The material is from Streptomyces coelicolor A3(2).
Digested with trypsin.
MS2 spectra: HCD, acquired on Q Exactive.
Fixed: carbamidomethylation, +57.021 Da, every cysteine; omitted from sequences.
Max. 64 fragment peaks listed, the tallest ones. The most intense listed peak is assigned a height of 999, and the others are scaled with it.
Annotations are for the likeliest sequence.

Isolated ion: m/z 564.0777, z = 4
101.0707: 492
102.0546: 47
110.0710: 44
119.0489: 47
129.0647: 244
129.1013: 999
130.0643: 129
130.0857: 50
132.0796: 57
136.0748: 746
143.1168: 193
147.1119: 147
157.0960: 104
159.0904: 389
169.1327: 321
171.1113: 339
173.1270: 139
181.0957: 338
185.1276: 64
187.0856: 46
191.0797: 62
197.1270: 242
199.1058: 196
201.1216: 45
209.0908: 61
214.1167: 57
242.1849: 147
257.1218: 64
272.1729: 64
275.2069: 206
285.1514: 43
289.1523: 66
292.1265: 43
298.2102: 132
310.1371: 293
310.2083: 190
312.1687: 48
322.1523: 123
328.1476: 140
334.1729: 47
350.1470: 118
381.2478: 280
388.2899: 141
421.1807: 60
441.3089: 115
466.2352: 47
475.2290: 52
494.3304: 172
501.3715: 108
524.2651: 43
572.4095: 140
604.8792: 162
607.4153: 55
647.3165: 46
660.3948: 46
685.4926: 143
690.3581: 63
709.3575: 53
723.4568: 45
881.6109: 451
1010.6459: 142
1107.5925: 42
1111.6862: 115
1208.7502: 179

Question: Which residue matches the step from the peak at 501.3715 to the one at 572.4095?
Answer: Observed difference: 71.0380. Matching residue: alanine (A). Residue mass: 71.0371.

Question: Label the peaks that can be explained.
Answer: y1+ +K 147.1119; y2+ +K 275.2069; y3+ +L 388.2899; y4+ +I 501.3715; y5+ +A 572.4095; y6+ +L 685.4926; y8+ +PV 881.6109; y8++ 441.3089; y9+ +E 1010.6459; y11+ +PT 1208.7502; y11++ 604.8792; b2+ +VA 171.1113; b3+ +Y 334.1729; b6+ +WLG 690.3581; y1-H2O+ 129.1013; y1-NH3+ 130.0857; y12-NH3++ 660.3948; a2+ 143.1168; internal GVG 214.1167; internal GAQ 257.1218; internal GVGA 285.1514; internal LAI 298.2102; internal PTE-H2O 310.1371; internal PVL 310.2083; internal PTE 328.1476; internal PVLA 381.2478; internal AYW 421.1807; internal PVLAI 494.3304; internal PTEPV 524.2651; internal PVLAIL 607.4153; Imm-Q 101.0707; Imm-E 102.0546; Imm-Y 136.0748; Imm-W 159.0904

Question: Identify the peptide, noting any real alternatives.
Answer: {"VAYWLGVGAQPTEPVLAILKK": "near certain"}

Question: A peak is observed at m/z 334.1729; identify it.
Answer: Peak m/z 334.1729 -> b3+: the first 3 residues (VAY), charge 1+.

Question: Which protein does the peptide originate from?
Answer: Small ribosomal subunit protein bS16 (rpsP, O69879), residues 56 to 76.

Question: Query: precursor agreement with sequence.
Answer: The calculated m/z comes out at 564.0806, for an error of -5.1 ppm.

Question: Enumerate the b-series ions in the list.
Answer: b2, b3 and b6.